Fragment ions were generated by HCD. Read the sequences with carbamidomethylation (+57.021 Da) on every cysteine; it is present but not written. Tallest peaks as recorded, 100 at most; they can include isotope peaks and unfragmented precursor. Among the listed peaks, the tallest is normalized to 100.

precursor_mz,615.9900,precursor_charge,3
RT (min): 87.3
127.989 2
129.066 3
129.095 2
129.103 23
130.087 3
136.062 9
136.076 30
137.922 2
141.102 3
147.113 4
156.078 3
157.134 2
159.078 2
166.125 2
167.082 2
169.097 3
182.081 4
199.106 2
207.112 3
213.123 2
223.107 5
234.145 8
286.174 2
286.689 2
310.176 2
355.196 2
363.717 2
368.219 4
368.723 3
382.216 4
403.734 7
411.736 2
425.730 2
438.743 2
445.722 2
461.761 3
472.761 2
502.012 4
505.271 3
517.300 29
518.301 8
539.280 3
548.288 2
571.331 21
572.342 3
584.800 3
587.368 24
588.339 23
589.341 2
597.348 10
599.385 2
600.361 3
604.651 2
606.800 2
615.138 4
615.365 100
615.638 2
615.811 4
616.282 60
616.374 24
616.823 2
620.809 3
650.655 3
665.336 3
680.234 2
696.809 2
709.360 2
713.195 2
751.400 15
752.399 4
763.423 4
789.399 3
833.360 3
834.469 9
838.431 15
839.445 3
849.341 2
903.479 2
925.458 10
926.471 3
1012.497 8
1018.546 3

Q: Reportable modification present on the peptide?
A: No, none.

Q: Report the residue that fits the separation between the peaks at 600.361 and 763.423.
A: Observed difference: 163.062. Matching residue: tyrosine (Y). Residue mass: 163.063.

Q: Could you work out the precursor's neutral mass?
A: It is 1844.948 Da, since (m/z − 1.00728) × 3 gives that value.

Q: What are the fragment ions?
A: 136.076: Imm-Y | 517.300: y5 | 588.339: y6 | 129.103: y1-H2O | 751.400: y7 | 838.431: y8 | 925.458: y9 | 834.469: b7 | 234.145: y2 | 1012.497: y10 | 518.301: y5 13C | 752.399: y7 13C | 763.423: b6 | 382.216: b6++ | 147.113: y1 | 169.097: int. PA | 620.809: b11-H2O++ | 141.102: int. PA-CO | 665.336: b12++ | 539.280: b10-H2O++ | 130.087: y1-NH3 | 600.361: b5 | 903.479: b8-H2O | 589.341: y6 13C | 548.288: b10++ | 355.196: int. APSV | 159.078: int. AS

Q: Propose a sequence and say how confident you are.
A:
1. FKRPAYASSSYAPSVSK [99%]

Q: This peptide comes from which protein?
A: Dual specificity calcium/calmodulin-dependent 3',5'-cyclic nucleotide phosphodiesterase 1C (PDE1C, Q14123), residues 662 to 678.

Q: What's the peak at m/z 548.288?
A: The ion b10++ gives the peak at m/z 548.288; it corresponds to the first 10 residues (FKRPAYASSS), charge 2+.

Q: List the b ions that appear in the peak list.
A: b5, b6, b7, b10 and b12.

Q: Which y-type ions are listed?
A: y1, y2, y5, y6, y7, y8, y9 and y10.